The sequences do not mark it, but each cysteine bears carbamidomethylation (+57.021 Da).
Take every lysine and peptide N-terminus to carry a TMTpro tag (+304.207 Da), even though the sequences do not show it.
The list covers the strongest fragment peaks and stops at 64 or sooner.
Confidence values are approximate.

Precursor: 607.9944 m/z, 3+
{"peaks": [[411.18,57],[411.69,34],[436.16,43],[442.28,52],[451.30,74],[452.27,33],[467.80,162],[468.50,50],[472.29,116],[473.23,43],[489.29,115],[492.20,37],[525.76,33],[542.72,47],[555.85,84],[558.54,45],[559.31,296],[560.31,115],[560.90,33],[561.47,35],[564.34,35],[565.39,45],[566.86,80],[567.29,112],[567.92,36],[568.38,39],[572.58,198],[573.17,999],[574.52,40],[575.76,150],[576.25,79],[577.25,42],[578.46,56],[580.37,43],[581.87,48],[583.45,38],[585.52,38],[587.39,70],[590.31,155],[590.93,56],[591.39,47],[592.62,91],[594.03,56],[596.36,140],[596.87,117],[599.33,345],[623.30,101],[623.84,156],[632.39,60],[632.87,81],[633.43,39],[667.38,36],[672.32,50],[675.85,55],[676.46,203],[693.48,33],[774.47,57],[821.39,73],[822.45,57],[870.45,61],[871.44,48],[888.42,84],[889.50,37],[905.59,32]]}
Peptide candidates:
1. MEQQLDTLSPVTR 0.99
Matched intensity: 20%
Bonds covered: 6 of 12
Protein match: Polyribonucleotide nucleotidyltransferase (pnp, A0ABY3WHJ1)
Taxon: Streptomyces formicae
Precursor neutral mass: 1820.961 Da
Order not fixed by the main ion series: M1-Q3, D6-T7, P10-R13
Fragment matches: 472.29 = y_4; 473.23 = y_4 isotope; 559.31 = y_5; 560.31 = y_5 isotope; 566.86 = b_7-H2O^2+; 575.76 = b_7^2+; 623.30 = b_8-H2O^2+; 672.32 = y_6; 693.48 = b_3; 821.39 = b_4; 888.42 = y_8; 889.50 = y_8 isotope

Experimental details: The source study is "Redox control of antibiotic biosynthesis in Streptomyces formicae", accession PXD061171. The sample is from Streptomyces formicae. Proteins were cut into peptides with trypsin. Instrument: Orbitrap Eclipse, CID. Fragments were measured at unit resolution, so match them within 0.5 m/z.